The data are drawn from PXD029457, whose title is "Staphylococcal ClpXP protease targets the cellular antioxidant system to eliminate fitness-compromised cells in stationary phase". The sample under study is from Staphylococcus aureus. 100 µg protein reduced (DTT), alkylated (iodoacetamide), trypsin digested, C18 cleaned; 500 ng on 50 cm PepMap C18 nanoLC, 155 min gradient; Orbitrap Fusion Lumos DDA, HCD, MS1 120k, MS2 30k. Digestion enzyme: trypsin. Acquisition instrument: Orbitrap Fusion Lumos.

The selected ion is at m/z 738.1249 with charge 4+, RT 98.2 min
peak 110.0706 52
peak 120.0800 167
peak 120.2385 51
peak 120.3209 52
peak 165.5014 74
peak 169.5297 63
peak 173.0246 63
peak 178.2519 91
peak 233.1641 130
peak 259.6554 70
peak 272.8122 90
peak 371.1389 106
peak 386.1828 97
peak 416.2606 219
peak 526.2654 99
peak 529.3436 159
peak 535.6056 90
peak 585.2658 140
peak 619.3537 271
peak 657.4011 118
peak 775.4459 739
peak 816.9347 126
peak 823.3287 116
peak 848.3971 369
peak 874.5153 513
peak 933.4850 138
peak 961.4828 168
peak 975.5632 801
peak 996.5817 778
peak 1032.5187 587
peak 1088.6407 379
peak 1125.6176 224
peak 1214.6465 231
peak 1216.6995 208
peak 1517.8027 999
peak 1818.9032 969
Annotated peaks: y4 416.2606; y5 529.3436; y6 657.4011; y9 996.5817; y10 1125.6176; y14 1517.8027; y15++ 816.9347; y17 1818.9032; b7 848.3971; b8 961.4828; b9 1032.5187; a2 233.1641; a8 933.4850; internal-FTH 386.1828; H immonium 110.0706; F immonium 120.0800
Sequence: FIFTHDSIAVGEDGPTHEPIEQLAGLR
How sure: 90%
Molecular formula: C132H201N35O42; Precursor error: +1.2 ppm; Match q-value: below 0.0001; From protein: Transketolase (tkt, P66962); Location: 456-482; Order not shown by the fragments: F1-S7, G11-E12, G14-H17, P19-E21, A24-R27